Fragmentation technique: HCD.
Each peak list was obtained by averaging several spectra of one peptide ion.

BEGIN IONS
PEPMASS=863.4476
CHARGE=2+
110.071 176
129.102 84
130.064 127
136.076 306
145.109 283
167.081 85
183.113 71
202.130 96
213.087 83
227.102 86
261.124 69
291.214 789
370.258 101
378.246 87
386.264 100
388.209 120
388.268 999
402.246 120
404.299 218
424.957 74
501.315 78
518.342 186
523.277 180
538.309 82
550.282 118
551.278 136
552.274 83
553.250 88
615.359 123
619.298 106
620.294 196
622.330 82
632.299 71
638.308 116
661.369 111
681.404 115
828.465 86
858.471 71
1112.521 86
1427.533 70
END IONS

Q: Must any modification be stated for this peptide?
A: Yes. To report: an iTRAQ 4-plex tag on the N-terminus and an iTRAQ 4-plex tag on K11.

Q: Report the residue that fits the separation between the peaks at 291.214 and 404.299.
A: Spacing 113.085 -> leucine or isoleucine (L/I), residue mass 113.084.

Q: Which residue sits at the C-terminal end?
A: That is lysine (K).

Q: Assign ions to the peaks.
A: 291.214 = y1 | 404.299 = y2 | 518.342 = y3 | 681.404 = y4 | 828.465 = y5 | 202.130 = b1 | 388.209 = b2 | 551.278 = b3 | 638.308 = b4 | 501.315 = y3-NH3 | 620.294 = b4-H2O | 523.277 = a3 | 261.124 = int PY | 136.076 = Imm-Y | 145.109 = intact tag | 552.274 = b3 M+1

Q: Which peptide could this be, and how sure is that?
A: (itraq4)-GWYSPYFYNIK(itraq4) (secure)

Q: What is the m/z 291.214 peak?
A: Identity of m/z 291.214: y1 - the last residue (K), charge 1+.